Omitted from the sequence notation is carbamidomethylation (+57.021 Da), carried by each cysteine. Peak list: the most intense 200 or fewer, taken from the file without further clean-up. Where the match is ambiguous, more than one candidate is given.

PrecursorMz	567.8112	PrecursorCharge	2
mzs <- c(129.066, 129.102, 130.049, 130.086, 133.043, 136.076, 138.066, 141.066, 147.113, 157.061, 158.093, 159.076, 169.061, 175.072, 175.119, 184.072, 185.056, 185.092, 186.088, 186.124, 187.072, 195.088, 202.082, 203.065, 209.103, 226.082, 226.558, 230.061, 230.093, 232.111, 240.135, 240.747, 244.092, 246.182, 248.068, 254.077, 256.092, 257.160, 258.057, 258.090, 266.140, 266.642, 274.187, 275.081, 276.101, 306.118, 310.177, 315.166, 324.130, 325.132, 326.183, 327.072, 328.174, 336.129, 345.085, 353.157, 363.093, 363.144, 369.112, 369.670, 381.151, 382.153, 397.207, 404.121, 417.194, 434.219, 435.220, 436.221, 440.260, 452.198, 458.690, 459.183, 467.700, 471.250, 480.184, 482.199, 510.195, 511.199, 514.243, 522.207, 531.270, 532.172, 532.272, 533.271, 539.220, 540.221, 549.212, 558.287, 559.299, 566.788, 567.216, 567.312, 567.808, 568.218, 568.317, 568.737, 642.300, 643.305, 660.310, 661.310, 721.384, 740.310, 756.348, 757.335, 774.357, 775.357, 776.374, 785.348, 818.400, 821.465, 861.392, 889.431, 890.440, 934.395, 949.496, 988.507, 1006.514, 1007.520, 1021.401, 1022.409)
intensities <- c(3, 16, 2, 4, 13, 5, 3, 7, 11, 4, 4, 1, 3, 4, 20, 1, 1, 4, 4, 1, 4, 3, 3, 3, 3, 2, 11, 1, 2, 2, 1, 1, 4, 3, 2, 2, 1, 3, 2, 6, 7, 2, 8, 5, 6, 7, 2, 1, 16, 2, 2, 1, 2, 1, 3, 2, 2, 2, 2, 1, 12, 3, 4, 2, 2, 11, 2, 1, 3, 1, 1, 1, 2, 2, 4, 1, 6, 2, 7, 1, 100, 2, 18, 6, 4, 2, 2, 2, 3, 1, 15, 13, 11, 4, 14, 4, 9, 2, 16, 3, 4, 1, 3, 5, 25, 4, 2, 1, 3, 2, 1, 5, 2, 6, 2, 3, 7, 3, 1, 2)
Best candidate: KGEVGSPYAVK
P(correct): 0.90
Mods: none
Formula: C51H83N13O16
Bonds covered: 10 of 10
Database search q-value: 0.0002
Protein match: Maltodextrin glycosyltransferase (CBS1_04655, A0ABX5QSK9)
Location: 153-163
Organism: Fervidobacterium changbaicum
Order not shown by the fragments: none
Assignments: y1-H2O = 129.102, p++ = 567.808, y1 = 147.113, y10 = 1006.514, b9 = 889.431, imm(Y) = 136.076, y1-NH3 = 130.086, b4-NH3 = 397.207, y7 = 721.384, b8 = 818.400, b10 = 988.507, p-NH3++ = 559.299, y10 iso1 = 1007.520, y2 = 246.182, b6 = 558.287, b9 iso1 = 890.440, b7++ = 328.174, b5 = 471.250, y9 = 949.496, b3 = 315.166, b2 = 186.124

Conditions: Sample from Fervidobacterium changbaicum. The sample: strain: CBS-1; genome: CP026721. Digest: trypsin. Acquisition was done on Orbitrap Exploris 480.